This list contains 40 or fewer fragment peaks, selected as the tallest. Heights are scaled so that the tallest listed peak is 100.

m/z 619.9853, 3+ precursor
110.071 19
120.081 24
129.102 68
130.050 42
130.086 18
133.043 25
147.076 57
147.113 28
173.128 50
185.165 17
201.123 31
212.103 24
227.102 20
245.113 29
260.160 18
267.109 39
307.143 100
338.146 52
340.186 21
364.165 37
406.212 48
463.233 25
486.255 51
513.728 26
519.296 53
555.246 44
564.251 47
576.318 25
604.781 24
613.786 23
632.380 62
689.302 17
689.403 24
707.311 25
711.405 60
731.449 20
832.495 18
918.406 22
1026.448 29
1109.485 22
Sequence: KSEH(cam)ATEGETVILVC(cam)K
Confidence in the match: outside chance
Neutral mass: 1856.934 Da
Fragment assignments:
110.071 immonium H
129.102 y1-H2O
130.086 y1-NH3
133.043 immonium C(cam)
147.113 y1
173.128 int TV-CO
201.123 int TV
307.143 y2
406.212 y3
513.728 b9++
519.296 y4
555.246 b10-H2O++
564.251 b10++
604.781 b11-H2O++
613.786 b11++
632.380 y5
731.449 y6
832.495 y7
1026.448 b9
1109.485 b10-H2O

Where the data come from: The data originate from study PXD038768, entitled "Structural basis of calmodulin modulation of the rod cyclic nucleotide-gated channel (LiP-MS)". Sample species: Bos taurus. Sample conditions: material: rod outer segment membranes. The digesting enzyme was trypsin. Instrument used: Orbitrap Exploris 480. Fragmentation used: HCD.